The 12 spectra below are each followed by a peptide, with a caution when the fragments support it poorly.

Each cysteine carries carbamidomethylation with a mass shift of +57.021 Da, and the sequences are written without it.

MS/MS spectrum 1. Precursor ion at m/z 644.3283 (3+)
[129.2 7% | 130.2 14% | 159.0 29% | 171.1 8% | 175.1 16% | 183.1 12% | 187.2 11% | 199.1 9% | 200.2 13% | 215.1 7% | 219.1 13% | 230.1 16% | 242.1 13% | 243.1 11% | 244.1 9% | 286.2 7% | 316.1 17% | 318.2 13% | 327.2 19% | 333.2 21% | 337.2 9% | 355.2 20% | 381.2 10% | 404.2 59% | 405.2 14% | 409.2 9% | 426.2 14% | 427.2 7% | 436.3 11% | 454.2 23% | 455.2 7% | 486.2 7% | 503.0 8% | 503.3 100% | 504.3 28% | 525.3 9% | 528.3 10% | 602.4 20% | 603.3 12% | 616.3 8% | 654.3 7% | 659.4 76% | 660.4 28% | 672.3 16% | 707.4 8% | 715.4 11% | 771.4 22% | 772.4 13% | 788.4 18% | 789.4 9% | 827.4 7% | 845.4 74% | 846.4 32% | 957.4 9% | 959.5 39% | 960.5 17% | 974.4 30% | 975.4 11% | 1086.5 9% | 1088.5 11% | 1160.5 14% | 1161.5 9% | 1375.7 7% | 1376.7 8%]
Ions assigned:
| m/z | ion |
|---|---|
| 503.3 | y5 |
| 659.4 | y7 |
| 845.4 | y9 or y16^2+ |
| 404.2 | y4 |
| 974.4 | y10 |
| 159.0 | imm W |
| 660.4 | y7 isotope |
| 504.3 | y5 isotope |
| 454.2 | b5 |
| 771.4 | b8 |
| 333.2 | y3 |
| 602.4 | y6 |
| 355.2 | b4 |
| 327.2 | a4 |
| 788.4 | y8 |
| 316.1 | y3-17 |
| 672.3 | b7 |
| 175.1 | y1 |
| 405.2 | y4 isotope |
| 1160.5 | y11 |
| 426.2 | a5 |
| 772.4 | b8 isotope |
| 242.1 | b3 |
| 975.4 | y10 isotope |
| 436.3 | b5-18 |
| 525.3 | b6 |
| 337.2 | b4-18 |
| 957.4 | b9 |
| 1086.5 | b10 |
| 1161.5 | y11 isotope |
| 789.4 | y8 isotope |
| 654.3 | b7-18 |
| 486.2 | y5-17 |
| 455.2 | b5 isotope |
| 827.4 | y9-18 |
Potential peptides:
1. SGPLVAM(ox)VWEGEGVVASAR [99%]
Monoisotopic mass: 1929.9618 Da | Intensity explained: 70% | Bond coverage: 15 of 18 | Source protein: Nucleoside diphosphate kinase (ndk, Q116S1) | Organism: Trichodesmium erythraeum

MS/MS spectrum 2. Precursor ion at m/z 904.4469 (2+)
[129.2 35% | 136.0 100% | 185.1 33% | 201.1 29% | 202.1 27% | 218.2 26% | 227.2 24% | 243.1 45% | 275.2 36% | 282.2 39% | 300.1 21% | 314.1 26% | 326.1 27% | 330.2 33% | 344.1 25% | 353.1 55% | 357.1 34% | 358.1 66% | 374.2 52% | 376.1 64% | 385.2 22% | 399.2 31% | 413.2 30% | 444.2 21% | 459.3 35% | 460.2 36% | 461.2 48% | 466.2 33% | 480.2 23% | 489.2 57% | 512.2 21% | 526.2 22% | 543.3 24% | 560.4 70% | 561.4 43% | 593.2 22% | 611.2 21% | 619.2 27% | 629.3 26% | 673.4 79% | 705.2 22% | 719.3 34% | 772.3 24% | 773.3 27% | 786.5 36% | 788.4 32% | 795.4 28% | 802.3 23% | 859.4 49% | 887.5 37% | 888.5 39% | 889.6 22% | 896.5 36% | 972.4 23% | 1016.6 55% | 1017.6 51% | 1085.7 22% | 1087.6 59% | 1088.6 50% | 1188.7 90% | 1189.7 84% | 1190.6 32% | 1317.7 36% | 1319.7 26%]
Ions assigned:
| m/z | ion |
|---|---|
| 673.4 | y6 |
| 560.4 | y5 |
| 374.2 | y4 or b4 |
| 859.4 | y8 |
| 461.2 | b5 |
| 129.2 | y1-18 |
| 357.1 | b4-17 |
| 185.1 | b2-17 |
| 788.4 | y7 |
| 201.1 | y2-17 |
| 202.1 | b2 |
| 218.2 | y2 |
| 543.3 | y10^2+ or y5-17 |
| 972.4 | y9 |
| 705.2 | b7-18 |
| 1085.7 | y10 |
| 300.1 | b3-17 |
| 444.2 | b5-17 |
Potential peptides:
1. NSDGSFDLIADLWGVAK [98%]
Monoisotopic mass: 1806.8788 Da | Intensity explained: 27% | Bond coverage: 9 of 16 | Source protein: DUF1257 domain-containing protein (Tery_1046, Q117A6) | Organism: Trichodesmium erythraeum

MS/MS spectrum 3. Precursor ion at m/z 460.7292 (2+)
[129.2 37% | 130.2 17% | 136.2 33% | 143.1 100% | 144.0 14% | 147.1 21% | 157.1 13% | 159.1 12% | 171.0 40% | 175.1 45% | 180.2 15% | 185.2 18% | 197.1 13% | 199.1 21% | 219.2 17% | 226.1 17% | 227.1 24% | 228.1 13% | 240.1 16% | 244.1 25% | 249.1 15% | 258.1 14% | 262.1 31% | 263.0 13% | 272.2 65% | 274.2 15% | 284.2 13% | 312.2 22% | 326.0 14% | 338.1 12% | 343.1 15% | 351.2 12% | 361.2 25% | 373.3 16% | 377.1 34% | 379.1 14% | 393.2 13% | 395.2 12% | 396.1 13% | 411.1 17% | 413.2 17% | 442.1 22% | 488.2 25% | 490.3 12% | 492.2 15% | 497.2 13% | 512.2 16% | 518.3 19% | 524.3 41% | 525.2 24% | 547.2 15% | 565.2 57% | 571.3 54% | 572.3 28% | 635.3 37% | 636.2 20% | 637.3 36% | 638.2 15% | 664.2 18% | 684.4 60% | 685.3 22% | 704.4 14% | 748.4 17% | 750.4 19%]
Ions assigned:
| m/z | ion |
|---|---|
| 129.2 | y1-18 |
| 262.1 | y2 |
| 361.2 | y3 |
| 244.1 | y2-18 |
| 227.1 | b2-18 |
| 147.1 | y1 |
| 547.2 | y4 |
| 159.1 | imm W |
Potential peptides:
1. FPEWVDK [90%]
Monoisotopic mass: 919.4440 Da | Intensity explained: 13% | Bond coverage: 4 of 6 | Source protein: Protein tyrosine phosphatase (Tery_3848, Q10XY4) | Organism: Trichodesmium erythraeum

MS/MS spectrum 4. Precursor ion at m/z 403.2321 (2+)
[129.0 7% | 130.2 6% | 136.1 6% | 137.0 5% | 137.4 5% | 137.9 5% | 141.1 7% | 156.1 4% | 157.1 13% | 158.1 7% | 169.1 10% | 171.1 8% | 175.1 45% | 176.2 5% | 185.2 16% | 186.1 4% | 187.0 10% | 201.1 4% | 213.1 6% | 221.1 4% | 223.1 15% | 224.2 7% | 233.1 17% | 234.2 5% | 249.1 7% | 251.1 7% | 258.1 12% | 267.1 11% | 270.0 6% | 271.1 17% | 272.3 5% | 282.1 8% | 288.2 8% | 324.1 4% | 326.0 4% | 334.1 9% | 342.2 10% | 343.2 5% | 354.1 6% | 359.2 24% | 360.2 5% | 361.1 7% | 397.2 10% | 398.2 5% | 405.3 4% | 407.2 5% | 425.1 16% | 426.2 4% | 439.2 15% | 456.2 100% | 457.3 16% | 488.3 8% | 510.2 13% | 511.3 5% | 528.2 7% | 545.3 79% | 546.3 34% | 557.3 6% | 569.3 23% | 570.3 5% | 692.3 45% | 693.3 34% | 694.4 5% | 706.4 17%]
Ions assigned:
| m/z | ion |
|---|---|
| 545.3 | y5 |
| 175.1 | y1 |
| 692.3 | y6 |
| 546.3 | y5 isotope |
| 359.2 | y3 |
| 233.1 | a2 |
| 271.1 | y2-17 |
| 157.1 | y1-18 |
| 342.2 | y3-17 |
| 288.2 | y2 |
| 488.3 | y4 |
| 528.2 | y5-17 |
| 360.2 | y3 isotope |
Potential peptides:
1. IFGEAIR [99%]
Monoisotopic mass: 804.4494 Da | Intensity explained: 37% | Bond coverage: 6 of 6 | Source protein: ORC1/DEAH AAA+ ATPase domain-containing protein (Tery_1783, Q114N2) | Organism: Trichodesmium erythraeum

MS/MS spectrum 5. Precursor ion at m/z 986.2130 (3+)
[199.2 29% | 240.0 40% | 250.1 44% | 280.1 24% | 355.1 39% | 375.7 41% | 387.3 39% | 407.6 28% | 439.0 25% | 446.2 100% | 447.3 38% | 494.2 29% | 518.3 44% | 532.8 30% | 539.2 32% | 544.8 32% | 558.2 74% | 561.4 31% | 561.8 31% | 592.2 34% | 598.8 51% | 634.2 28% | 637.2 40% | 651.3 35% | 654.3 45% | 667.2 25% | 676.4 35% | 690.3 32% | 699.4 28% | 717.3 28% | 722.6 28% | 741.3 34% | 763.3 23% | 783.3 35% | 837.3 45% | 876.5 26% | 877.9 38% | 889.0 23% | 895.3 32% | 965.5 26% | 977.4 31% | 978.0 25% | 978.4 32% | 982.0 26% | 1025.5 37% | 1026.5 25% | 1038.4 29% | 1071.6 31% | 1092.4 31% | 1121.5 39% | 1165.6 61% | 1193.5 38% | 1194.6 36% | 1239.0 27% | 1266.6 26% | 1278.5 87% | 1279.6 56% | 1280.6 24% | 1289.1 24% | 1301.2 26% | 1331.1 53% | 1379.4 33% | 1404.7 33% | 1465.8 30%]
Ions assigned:
| m/z | ion |
|---|---|
| 446.2 | y4 |
| 1278.5 | y12 |
| 1165.6 | y11 |
| 1279.6 | y12 isotope |
| 1121.5 | y22^2+ |
| 1193.5 | b11 |
| 447.3 | y4 isotope |
| 1025.5 | b9 |
| 1194.6 | b11 isotope |
| 676.4 | y6 |
| 977.4 | y9 |
| 699.4 | b6-17 |
| 876.5 | y8 |
| 982.0 | b19-18^2+ or b19-17^2+ |
| 439.0 | b4 or y8^2+ |
| 1026.5 | b9 isotope |
| 763.3 | y7 |
Potential peptides:
1. IDLPNYPVIPAIVSSVISTTLSTELGTR [90%]
Monoisotopic mass: 2955.6169 Da | Intensity explained: 31% | Bond coverage: 10 of 27 | Source protein: UDP-3-O-acyl-N-acetylglucosamine deacetylase (lpxC, Q10ZA3) | Organism: Trichodesmium erythraeum

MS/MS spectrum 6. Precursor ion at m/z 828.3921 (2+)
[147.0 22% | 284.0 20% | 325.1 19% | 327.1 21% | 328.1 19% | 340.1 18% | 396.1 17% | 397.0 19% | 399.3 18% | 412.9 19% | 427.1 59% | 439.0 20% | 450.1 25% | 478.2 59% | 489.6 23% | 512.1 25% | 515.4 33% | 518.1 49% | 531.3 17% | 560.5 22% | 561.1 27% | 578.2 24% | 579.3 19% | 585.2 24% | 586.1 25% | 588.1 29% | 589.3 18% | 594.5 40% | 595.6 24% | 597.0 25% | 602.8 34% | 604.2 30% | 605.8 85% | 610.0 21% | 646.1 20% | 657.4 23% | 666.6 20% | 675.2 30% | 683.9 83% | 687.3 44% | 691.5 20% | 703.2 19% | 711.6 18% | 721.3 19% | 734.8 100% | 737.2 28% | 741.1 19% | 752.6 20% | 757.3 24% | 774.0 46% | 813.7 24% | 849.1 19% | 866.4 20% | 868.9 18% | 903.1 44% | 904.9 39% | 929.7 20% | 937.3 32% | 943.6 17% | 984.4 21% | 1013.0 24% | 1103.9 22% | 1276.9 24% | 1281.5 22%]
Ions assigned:
| m/z | ion |
|---|---|
| 478.2 | b5-18 |
| 518.1 | y4 |
| 578.2 | b6-17 |
| 147.0 | y1 |
| 397.0 | b4 |
| 531.3 | y9^2+ |
Potential peptides:
1. (pyro)-QPTSVVEVGEENEQK [90%]
Monoisotopic mass: 1654.7686 Da | Intensity explained: 10% | Bond coverage: 4 of 14 | Source protein: Uncharacterized protein (Tery_3152, Q10ZP2) | Organism: Trichodesmium erythraeum

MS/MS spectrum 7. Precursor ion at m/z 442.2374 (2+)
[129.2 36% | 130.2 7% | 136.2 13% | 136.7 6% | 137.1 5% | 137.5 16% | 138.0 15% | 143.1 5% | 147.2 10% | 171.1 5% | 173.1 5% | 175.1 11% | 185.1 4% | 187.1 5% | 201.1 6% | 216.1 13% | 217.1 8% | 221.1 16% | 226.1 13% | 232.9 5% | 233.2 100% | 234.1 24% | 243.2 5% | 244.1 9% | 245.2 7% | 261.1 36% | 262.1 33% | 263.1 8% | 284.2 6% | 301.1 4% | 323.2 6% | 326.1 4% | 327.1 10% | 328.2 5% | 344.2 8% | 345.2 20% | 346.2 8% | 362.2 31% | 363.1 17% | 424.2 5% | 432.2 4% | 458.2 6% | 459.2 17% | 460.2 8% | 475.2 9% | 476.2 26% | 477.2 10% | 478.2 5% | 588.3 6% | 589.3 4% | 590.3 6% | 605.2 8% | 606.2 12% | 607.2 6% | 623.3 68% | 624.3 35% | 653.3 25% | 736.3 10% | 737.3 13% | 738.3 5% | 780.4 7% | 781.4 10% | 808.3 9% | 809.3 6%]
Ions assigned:
| m/z | ion |
|---|---|
| 233.2 | a2 |
| 623.3 | y5 |
| 261.1 | y2 or b2 |
| 129.2 | y1-18 |
| 624.3 | y5 isotope |
| 362.2 | y3 |
| 476.2 | y4 |
| 345.2 | y3-17 |
| 459.2 | y4-17 |
| 737.3 | b6 |
| 606.2 | b5-17 or y5-17 |
| 477.2 | y4 isotope |
| 736.3 | y6 |
| 147.2 | y1 |
| 244.1 | y2-17 or b2-17 |
| 344.2 | y3-18 |
| 605.2 | b5-18 or y5-18 |
| 458.2 | y4-18 |
| 738.3 | b6 isotope |
Potential peptides:
1. FIFNTNK [98%]
Monoisotopic mass: 882.4600 Da | Intensity explained: 53% | Bond coverage: 5 of 6 | Source protein: Hemolysin-type calcium-binding region (Tery_2055, Q113M8) | Organism: Trichodesmium erythraeum

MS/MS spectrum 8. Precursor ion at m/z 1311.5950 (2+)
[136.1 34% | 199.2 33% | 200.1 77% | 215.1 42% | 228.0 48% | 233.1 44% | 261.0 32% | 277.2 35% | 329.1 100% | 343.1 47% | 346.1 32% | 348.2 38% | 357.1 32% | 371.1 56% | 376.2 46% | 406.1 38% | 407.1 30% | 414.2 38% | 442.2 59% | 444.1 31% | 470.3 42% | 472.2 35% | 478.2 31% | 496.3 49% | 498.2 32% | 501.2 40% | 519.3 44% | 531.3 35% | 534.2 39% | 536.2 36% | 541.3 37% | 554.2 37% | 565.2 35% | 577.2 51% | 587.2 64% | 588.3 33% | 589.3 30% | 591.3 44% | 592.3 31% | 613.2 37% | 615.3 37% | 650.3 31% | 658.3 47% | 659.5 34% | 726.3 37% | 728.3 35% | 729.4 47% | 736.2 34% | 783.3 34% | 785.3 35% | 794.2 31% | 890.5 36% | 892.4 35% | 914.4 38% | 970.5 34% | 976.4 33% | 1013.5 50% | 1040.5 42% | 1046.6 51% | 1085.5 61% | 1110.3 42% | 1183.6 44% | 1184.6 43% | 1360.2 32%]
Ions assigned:
| m/z | ion |
|---|---|
| 329.1 | b3 |
| 200.1 | b2 |
| 587.2 | y5 |
| 442.2 | b4 |
| 228.0 | y2-18 |
| 658.3 | y6 |
| 729.4 | y7 |
| 892.4 | y8 |
| 136.1 | imm Y |
Potential peptides:
1. AQEIYIVCSGEMMAM(ox)YAANNIAR [65%]
2. AQEIYIVCSGEMM(ox)AMYAANNIAR [15%]
3. AQEIYIVCSGEM(ox)MAMYAANNIAR [10%]
The peaks do not settle the modification site.
Source protein: Nitrogenase iron protein (nifH, O34106) | Organism: Trichodesmium erythraeum

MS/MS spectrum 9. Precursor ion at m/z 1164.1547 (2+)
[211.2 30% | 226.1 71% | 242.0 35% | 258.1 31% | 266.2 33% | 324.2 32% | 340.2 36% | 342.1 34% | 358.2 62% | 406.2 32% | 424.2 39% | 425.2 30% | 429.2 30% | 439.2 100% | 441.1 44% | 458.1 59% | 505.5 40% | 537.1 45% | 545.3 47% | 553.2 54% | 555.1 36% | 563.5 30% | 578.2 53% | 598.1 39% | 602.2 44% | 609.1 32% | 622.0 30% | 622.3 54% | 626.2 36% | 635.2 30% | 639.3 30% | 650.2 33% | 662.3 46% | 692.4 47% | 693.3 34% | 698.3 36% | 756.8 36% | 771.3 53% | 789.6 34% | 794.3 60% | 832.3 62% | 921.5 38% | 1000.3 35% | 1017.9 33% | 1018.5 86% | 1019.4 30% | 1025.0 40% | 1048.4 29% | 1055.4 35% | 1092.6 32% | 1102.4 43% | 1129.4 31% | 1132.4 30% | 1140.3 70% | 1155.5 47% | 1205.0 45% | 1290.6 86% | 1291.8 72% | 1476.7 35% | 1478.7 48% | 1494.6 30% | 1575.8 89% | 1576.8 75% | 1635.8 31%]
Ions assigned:
| m/z | ion |
|---|---|
| 1575.8 | y16 |
| 1290.6 | y13 |
| 1576.8 | y16 isotope |
| 1291.8 | y13 isotope |
| 692.4 | y6 |
| 1155.5 | parent-18^2+ |
| 1476.7 | y15 |
| 324.2 | b3 |
| 1635.8 | b17 |
| 211.2 | b2 |
| 639.3 | b6 |
Potential peptides:
1. IPIVESIVADSGVANAVSGIIFR [90%]
Monoisotopic mass: 2326.2896 Da | Intensity explained: 20% | Bond coverage: 7 of 22 | Source protein: Na+/H+ antiporter MnhB subunit-related protein (Tery_1620, Q115C5) | Organism: Trichodesmium erythraeum

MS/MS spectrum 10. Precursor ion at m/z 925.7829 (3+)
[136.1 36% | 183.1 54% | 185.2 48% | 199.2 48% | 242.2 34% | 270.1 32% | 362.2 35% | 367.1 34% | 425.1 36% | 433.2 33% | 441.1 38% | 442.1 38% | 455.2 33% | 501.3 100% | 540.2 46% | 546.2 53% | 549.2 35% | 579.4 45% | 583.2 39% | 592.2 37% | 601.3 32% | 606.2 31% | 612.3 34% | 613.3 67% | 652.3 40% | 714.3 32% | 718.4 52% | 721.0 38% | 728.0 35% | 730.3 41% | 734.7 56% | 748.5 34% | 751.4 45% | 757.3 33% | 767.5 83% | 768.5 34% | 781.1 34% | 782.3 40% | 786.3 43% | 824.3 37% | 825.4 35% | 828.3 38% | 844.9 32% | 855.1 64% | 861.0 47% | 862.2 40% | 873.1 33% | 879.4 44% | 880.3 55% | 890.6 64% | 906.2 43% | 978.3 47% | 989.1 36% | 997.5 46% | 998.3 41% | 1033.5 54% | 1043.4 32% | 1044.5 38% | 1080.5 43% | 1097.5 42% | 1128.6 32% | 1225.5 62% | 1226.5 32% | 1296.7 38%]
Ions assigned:
| m/z | ion |
|---|---|
| 1225.5 | y11 |
| 734.7 | y14^2+ |
| 546.2 | y5 |
| 718.4 | y7 |
| 1080.5 | b19^2+ or b9-17 |
| 1097.5 | b9 |
| 824.3 | b15^2+ |
| 136.1 | imm Y |
| 362.2 | y3 |
| 757.3 | b6 |
| 433.2 | y4 |
| 1226.5 | y11 isotope |
| 1128.6 | y10 |
Potential peptides:
1. AFFEDM(ox)LNLPLVGSPSYCTALATNK [90%]
Monoisotopic mass: 2774.3295 Da | Intensity explained: 20% | Bond coverage: 9 of 24

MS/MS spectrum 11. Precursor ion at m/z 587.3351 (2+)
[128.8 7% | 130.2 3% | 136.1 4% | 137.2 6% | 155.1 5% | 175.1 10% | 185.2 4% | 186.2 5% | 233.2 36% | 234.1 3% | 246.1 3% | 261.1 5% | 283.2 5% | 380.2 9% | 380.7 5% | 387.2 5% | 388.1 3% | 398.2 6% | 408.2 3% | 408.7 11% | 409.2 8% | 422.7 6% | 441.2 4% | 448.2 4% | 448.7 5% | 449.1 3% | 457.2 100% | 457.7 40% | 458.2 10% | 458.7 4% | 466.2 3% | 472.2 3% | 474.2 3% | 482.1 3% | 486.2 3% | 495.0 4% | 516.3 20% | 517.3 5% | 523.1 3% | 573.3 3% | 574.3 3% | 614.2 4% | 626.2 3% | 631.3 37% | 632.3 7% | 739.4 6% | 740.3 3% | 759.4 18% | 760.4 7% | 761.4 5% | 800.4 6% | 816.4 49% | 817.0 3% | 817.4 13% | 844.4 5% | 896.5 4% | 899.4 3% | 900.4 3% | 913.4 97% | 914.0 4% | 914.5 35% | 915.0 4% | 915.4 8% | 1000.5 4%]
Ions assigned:
| m/z | ion |
|---|---|
| 457.2 | y8^2+ |
| 913.4 | y8 |
| 816.4 | y7 |
| 631.3 | y5 |
| 233.2 | a2 |
| 516.3 | y4 |
| 759.4 | y6 |
| 408.7 | y7^2+ |
| 175.1 | y1 |
| 380.2 | y6^2+ |
| 760.4 | y6 isotope |
| 632.3 | y5 isotope |
| 517.3 | y4 isotope |
| 261.1 | b2 |
| 896.5 | y8-17 |
Potential peptides:
1. FIPGKDEVIR [99%]
Monoisotopic mass: 1172.6554 Da | Intensity explained: 59% | Bond coverage: 6 of 9 | Source protein: Transketolase-like (Tery_0721, Q118C1) | Organism: Trichodesmium erythraeum

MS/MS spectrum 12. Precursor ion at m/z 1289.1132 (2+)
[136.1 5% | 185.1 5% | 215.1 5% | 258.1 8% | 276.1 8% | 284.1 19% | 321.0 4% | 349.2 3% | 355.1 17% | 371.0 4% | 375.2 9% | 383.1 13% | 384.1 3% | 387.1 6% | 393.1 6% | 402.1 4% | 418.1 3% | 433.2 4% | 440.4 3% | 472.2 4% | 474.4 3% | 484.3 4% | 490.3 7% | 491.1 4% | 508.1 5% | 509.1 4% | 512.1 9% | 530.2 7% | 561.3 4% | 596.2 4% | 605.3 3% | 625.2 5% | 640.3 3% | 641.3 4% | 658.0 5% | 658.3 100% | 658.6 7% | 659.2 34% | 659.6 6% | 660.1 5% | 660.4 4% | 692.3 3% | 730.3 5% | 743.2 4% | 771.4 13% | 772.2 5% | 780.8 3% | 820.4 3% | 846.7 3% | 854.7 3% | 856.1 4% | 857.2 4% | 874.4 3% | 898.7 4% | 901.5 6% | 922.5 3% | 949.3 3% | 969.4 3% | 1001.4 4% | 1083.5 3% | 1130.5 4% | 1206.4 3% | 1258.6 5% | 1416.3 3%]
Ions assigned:
| m/z | ion |
|---|---|
| 658.3 | y6 |
| 771.4 | y7 |
| 375.2 | y3 |
| 258.1 | y2-18 |
| 276.1 | y2 |
| 490.3 | y4 |
| 1258.6 | y11 |
| 772.2 | y7 isotope |
| 136.1 | imm Y |
| 185.1 | b2 |
| 1130.5 | y10 |
| 433.2 | a4 |
| 641.3 | y6-17 |
| 1001.4 | y9 |
| 561.3 | y5 |
| 472.2 | y4-18 |
| 640.3 | y6-18 |
Potential peptides:
1. ALIYNDDQGTDIQETEIPADVEK [99%]
Monoisotopic mass: 2576.2130 Da | Intensity explained: 42% | Bond coverage: 10 of 22 | Source protein: Elongation factor G 1 (fusA1, Q118Z3) | Organism: Trichodesmium erythraeum

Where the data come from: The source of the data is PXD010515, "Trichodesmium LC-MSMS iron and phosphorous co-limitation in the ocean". The sample is from Trichodesmium erythraeum IMS101. Sample details: strain: IMS101. Proteolytic enzyme: trypsin. Measured on Orbitrap Fusion. Fragment masses are of low resolution, good to about 0.5 m/z.